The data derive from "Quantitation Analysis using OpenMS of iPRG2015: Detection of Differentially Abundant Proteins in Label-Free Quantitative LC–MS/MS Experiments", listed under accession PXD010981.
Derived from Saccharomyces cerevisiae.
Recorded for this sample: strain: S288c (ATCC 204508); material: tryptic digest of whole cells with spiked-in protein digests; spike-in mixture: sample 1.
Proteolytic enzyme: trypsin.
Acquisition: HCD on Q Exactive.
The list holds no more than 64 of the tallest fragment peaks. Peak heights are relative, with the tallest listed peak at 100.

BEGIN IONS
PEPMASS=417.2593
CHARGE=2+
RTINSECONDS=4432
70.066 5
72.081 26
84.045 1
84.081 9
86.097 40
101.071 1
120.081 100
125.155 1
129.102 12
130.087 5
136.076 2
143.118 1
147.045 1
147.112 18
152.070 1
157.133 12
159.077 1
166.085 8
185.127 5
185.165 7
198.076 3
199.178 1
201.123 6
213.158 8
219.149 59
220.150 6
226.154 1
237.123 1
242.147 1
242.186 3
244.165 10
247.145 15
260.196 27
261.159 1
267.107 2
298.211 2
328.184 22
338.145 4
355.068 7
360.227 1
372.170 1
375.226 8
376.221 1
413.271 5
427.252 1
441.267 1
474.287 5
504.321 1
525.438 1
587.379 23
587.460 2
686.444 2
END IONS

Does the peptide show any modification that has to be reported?
Negative.

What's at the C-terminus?
That is lysine (K).

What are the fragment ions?
m/z 72.081: immonium V
m/z 84.081: immonium K-NH3
m/z 86.097: immonium L/I
m/z 120.081: immonium F
m/z 129.102: y_1-H2O
m/z 130.087: y_1-NH3
m/z 147.112: y_1
m/z 185.165: VL-CO internal
m/z 213.158: VL internal
m/z 219.149: a_2
m/z 242.186: y_2-H2O
m/z 247.145: b_2
m/z 260.196: y_2
m/z 328.184: LVD internal
m/z 360.227: b_3
m/z 375.226: y_3
m/z 427.252: VLVD internal
m/z 441.267: LVDI internal
m/z 474.287: y_4
m/z 587.379: y_5
m/z 686.444: y_6

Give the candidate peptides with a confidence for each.
FVLVDIK (99%)

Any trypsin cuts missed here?
None.

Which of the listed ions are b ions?
b2 and b3.

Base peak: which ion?
You are looking at immonium F at m/z 120.081, which corresponds to the immonium ion of phenylalanine.

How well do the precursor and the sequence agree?
Expected m/z 417.2602; deviation -2.1 ppm.